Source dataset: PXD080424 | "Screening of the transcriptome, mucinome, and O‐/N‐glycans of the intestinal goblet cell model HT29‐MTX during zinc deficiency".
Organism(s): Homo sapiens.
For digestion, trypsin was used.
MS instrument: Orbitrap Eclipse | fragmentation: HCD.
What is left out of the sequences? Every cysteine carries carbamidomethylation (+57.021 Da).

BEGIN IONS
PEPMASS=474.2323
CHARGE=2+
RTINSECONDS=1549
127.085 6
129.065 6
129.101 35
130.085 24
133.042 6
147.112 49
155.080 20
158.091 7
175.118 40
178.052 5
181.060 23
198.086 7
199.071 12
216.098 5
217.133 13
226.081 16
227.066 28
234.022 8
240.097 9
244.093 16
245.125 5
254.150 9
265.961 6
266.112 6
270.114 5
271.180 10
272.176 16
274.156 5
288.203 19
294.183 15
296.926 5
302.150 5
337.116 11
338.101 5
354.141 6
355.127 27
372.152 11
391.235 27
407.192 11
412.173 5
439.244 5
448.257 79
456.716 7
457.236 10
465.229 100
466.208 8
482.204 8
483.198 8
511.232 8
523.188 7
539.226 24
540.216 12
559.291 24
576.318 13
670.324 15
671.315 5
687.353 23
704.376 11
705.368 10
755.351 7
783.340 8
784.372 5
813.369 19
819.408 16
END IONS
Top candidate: QDQQGPFK
Confidence in the match: 99%
PTMs: none
Explained intensity: 59%
Protein match: Mucin-5AC (MUC5AC, P98088)
Taxon: Homo sapiens
Precursor neutral mass: 946.450 Da
Order not fixed by the main ion series: none
Ions assigned:
465.229 → p-H2O++
448.257 → y4
147.112 → y1
129.101 → y1-H2O
227.066 → b2-NH3
355.127 → b3-NH3
391.235 → y3
130.085 → y1-NH3
539.226 → b5-H2O
559.291 → y5-NH3
687.353 → y6-NH3
244.093 → b2
819.408 → y7
226.081 → b2-H2O
294.183 → y2
576.318 → y5
372.152 → b3
704.376 → y6
783.340 → b7-H2O
482.204 → b4-H2O
354.141 → b3-H2O
302.150 → int GPF
216.098 → a2